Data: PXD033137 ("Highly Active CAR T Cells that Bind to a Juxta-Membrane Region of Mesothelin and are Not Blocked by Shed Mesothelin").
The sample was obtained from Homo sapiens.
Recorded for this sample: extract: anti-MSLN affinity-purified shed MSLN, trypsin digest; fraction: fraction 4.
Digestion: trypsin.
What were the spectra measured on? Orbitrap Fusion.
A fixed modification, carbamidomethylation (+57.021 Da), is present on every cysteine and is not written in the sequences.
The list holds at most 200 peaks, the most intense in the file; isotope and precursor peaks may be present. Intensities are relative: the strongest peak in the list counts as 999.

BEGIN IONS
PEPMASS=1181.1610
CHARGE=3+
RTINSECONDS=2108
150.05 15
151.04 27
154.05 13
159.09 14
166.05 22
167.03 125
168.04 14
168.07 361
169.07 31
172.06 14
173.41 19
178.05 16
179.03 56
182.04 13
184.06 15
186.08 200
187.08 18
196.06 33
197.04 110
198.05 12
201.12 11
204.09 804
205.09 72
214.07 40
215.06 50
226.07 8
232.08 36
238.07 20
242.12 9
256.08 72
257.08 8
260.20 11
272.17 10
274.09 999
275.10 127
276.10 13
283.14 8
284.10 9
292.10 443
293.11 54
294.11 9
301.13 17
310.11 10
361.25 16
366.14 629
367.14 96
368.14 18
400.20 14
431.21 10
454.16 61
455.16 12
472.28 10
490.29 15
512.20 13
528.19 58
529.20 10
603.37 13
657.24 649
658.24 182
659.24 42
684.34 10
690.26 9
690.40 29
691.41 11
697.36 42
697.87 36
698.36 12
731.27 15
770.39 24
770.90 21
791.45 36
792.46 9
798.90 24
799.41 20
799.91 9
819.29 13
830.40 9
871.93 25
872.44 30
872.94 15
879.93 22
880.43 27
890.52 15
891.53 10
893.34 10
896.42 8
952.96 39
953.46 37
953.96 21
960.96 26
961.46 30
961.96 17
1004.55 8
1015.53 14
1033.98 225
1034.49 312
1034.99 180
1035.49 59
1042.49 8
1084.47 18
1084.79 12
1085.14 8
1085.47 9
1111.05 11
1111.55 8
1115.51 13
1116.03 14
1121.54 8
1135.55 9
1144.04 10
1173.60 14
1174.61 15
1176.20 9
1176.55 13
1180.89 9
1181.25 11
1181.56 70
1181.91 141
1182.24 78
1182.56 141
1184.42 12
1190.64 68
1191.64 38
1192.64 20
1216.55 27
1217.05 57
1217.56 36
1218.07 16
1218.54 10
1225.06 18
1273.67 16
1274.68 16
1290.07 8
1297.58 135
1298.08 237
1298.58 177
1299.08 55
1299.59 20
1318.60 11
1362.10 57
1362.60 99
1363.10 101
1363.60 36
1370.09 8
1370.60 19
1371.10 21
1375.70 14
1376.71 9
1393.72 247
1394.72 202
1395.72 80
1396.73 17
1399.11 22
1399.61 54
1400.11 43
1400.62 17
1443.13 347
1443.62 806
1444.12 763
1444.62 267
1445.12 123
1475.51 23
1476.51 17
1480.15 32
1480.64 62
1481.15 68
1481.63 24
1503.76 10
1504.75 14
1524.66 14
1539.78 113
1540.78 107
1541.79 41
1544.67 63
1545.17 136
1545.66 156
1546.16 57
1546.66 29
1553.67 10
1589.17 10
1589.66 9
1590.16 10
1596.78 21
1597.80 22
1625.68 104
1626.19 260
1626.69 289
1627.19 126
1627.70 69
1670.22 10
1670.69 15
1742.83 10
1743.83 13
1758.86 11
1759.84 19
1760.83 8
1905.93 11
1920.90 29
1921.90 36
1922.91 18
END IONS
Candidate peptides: {"WN(+2350.83)VTSLETLK": "high"}
Theoretical neutral mass: 3540.4646 Da
Precursor error: -1.0 ppm
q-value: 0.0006
Neutral mass: 3540.461 Da
Order not fixed by the main ion series: W1-N2, L9-K10
What each peak is:
260.20	y2
361.25	y3
490.29	y4
603.37	y5
690.40	y6
791.45	y7
890.52	y8
301.13	b2
400.20	b3
472.28	y4-H2O
168.07	ox HexNAc-2H2O
186.08	ox HexNAc-H2O
204.09	ox HexNAc
274.09	ox NeuAc-H2O
292.10	ox NeuAc
366.14	ox HexHexNAc
512.20	ox HexHexNAcFuc
528.19	ox Hex2HexNAc
657.24	ox HexHexNAcNeuAc
697.36	Y1^2+
770.39	Y1+Fuc^2+
798.90	Y2^2+
871.93	Y2+Fuc^2+
879.93	Y3^2+
960.96	Y4^2+
1190.64	Y0
1393.72	Y1
1539.78	Y1+Fuc
1596.78	Y2
1758.86	Y3
1920.90	Y4
201.12	int VT
431.21	int TSLE
159.09	immonium W
169.07	ox HexNAc-2H2O isotope
187.08	ox HexNAc-H2O isotope
205.09	ox HexNAc isotope
275.10	ox NeuAc-H2O isotope
276.10	ox NeuAc-H2O 2nd isotope
293.11	ox NeuAc isotope
294.11	ox NeuAc 2nd isotope
367.14	ox HexHexNAc isotope
368.14	ox HexHexNAc 2nd isotope
529.20	ox Hex2HexNAc isotope
658.24	ox HexHexNAcNeuAc isotope
659.24	ox HexHexNAcNeuAc 2nd isotope
691.41	y6 isotope
697.87	Y1^2+ isotope
698.36	Y1^2+ 2nd isotope
770.90	Y1+Fuc^2+ isotope
792.46	y7 isotope
799.41	Y2^2+ isotope
799.91	Y2^2+ 2nd isotope
872.44	Y2+Fuc^2+ isotope
872.94	Y2+Fuc^2+ 2nd isotope
880.43	Y3^2+ isotope
891.53	y8 isotope
961.46	Y4^2+ isotope
961.96	Y4^2+ 2nd isotope
1191.64	Y0 isotope
1192.64	Y0 2nd isotope
1394.72	Y1 isotope
1395.72	Y1 2nd isotope
1396.73	Y1 3rd isotope
1540.78	Y1+Fuc isotope
1541.79	Y1+Fuc 2nd isotope
1921.90	Y4 isotope
1922.91	Y4 2nd isotope